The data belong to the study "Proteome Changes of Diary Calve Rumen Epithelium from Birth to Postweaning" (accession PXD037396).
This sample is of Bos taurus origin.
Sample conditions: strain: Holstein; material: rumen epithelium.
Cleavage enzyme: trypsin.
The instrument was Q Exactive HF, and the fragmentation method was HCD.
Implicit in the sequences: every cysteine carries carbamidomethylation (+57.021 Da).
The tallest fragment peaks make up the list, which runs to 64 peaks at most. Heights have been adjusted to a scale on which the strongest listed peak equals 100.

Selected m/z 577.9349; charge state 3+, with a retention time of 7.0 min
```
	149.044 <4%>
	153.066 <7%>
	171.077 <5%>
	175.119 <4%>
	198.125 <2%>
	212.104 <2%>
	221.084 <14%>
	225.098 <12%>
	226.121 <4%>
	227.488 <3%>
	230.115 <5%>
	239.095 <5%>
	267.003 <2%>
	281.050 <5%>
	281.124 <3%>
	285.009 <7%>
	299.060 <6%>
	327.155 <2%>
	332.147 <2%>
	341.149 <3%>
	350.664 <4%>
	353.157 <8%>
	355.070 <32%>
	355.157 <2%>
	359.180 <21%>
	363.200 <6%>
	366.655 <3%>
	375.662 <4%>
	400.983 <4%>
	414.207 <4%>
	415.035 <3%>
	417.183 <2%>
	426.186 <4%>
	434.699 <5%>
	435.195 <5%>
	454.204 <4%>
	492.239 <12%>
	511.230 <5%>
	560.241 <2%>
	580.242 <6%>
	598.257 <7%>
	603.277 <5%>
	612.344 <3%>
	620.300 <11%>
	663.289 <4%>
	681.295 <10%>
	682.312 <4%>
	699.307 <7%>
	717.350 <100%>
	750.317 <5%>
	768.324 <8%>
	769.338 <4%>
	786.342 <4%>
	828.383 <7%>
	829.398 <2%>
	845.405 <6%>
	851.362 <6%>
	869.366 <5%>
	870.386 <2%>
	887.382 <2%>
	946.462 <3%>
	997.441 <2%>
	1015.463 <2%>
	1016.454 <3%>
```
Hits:
- SHQTGSTSTQPQESTR: confident
Modified residues: none
Chemical formula: C67H110N24O30
Monoisotopic mass: 1730.7820 Da
Intensity explained: 64%
Backbone bonds with an ion: 13 of 15
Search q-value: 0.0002
Protein match: Cornulin (CRNN, A0A3Q1M0A1)
Neutral mass: 1730.783 Da
Order taken from the database: S1-H2, S14-T15
Annotated peaks:
```
	149.044 <4%> (unknown)
	153.066 <7%> (unknown)
	171.077 <5%> (unknown)
	175.119 <4%> (y(1))
	198.125 <2%> (internal QP-CO)
	212.104 <2%> (internal QT-H2O)
	221.084 <14%> (unknown)
	225.098 <12%> (b(2))
	226.121 <4%> (internal QP)
	227.488 <3%> (unknown)
	230.115 <5%> (internal QT)
	239.095 <5%> (unknown)
	267.003 <2%> (unknown)
	281.050 <5%> (unknown)
	281.124 <3%> (unknown)
	285.009 <7%> (unknown)
	299.060 <6%> (unknown)
	327.155 <2%> (unknown)
	332.147 <2%> (unknown)
	341.149 <3%> (b(7)-H2O(2+))
	350.664 <4%> (y(6)-NH3(2+))
	353.157 <8%> (b(3))
	355.070 <32%> (unknown)
	355.157 <2%> (unknown)
	359.180 <21%> (y(6)(2+))
	363.200 <6%> (y(3))
	366.655 <3%> (unknown)
	375.662 <4%> (unknown)
	400.983 <4%> (unknown)
	414.207 <4%> (y(7)-H2O(2+))
	415.035 <3%> (unknown)
	417.183 <2%> (unknown)
	426.186 <4%> (unknown)
	434.699 <5%> (unknown)
	435.195 <5%> (b(9)-H2O(2+))
	454.204 <4%> (b(4))
	492.239 <12%> (y(4))
	511.230 <5%> (b(5))
	560.241 <2%> (unknown)
	580.242 <6%> (b(6)-H2O)
	598.257 <7%> (b(6))
	603.277 <5%> (y(5)-NH3)
	612.344 <3%> (unknown)
	620.300 <11%> (y(5))
	663.289 <4%> (unknown)
	681.295 <10%> (b(7)-H2O)
	682.312 <4%> (unknown)
	699.307 <7%> (b(7))
	717.350 <100%> (y(6))
	750.317 <5%> (unknown)
	768.324 <8%> (b(8)-H2O)
	769.338 <4%> (unknown)
	786.342 <4%> (b(8))
	828.383 <7%> (y(7)-NH3)
	829.398 <2%> (unknown)
	845.405 <6%> (y(7))
	851.362 <6%> (unknown)
	869.366 <5%> (b(9)-H2O)
	870.386 <2%> (unknown)
	887.382 <2%> (b(9))
	946.462 <3%> (y(8))
	997.441 <2%> (b(10)-H2O)
	1015.463 <2%> (unknown)
	1016.454 <3%> (y(9)-NH3)
```